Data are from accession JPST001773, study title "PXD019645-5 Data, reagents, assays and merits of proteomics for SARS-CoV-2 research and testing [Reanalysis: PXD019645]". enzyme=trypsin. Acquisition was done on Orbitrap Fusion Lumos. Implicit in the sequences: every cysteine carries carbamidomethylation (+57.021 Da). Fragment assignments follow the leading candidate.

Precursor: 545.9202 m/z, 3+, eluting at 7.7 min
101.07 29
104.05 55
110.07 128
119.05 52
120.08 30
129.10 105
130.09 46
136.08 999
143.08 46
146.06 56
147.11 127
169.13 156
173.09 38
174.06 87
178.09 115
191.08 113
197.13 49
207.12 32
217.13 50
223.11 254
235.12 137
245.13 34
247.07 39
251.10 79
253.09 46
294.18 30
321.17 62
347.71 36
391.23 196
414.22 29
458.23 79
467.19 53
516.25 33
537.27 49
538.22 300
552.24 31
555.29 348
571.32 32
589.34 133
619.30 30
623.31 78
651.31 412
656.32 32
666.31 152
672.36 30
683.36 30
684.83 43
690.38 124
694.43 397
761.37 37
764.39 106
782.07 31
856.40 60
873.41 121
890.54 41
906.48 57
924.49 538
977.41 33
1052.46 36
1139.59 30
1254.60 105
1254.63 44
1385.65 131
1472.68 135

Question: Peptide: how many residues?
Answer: 14 residues in total.

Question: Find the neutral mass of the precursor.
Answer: Taking the proton mass 1.00728 off the m/z and then multiplying by 3 gives 1634.739 Da.

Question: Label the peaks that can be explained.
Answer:
147.11	y1 +K
294.18	y2 +F
391.23	y3 +P
589.34	y5 +PT
690.38	y6 +T
414.22	y7(2+) +H
924.49	y8 +P
1139.59	y10 +NT
1254.60	y11 +D
1385.65	y12 +M
1472.68	y13 +S
251.10	b2 +YS
129.10	y1-18
130.09	y1-17
571.32	y5-18
672.36	y6-18
906.48	y8-18
223.11	a2
207.12	internal PH-28
217.13	internal PF-28
235.12	internal PH
245.13	internal PF
247.07	internal MD
104.05	imm M
110.07	imm H
120.08	imm F
136.08	imm Y

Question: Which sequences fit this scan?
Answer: YSMDNTPHTPTPFK 99%

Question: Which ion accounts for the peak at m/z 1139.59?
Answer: The peak at m/z 1139.59 belongs to y10, i.e. the last 10 residues (NTPHTPTPFK), charge 1+.